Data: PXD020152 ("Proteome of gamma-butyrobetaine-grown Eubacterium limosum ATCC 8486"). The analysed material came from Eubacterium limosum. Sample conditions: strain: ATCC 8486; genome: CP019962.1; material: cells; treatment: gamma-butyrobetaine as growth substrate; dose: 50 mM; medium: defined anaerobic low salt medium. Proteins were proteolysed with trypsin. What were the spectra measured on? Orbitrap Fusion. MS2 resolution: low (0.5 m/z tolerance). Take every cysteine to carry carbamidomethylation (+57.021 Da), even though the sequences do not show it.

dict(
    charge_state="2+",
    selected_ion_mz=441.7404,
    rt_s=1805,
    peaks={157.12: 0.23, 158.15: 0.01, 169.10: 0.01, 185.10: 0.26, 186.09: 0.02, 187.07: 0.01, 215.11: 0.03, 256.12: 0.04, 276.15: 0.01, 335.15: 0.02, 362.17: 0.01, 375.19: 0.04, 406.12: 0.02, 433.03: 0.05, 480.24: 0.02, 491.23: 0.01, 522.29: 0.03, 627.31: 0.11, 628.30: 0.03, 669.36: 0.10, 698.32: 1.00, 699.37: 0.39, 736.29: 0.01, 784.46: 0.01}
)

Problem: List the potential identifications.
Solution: AIAFDAFK
Estimated confidence: confident, 99%

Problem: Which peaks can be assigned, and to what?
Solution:
y6	698.32
y6+i	699.37
b2	185.10
a2	157.12
y5	627.31
b3	256.12
a4	375.19
y5+i	628.30
b7	736.29

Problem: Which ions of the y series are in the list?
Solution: y5 and y6.

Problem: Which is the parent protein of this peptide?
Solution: GntR family transcriptional regulator (PTZ04_11745, A0ABT5UPQ2), residues 349 to 356; it is shared, with other genes numbering 2.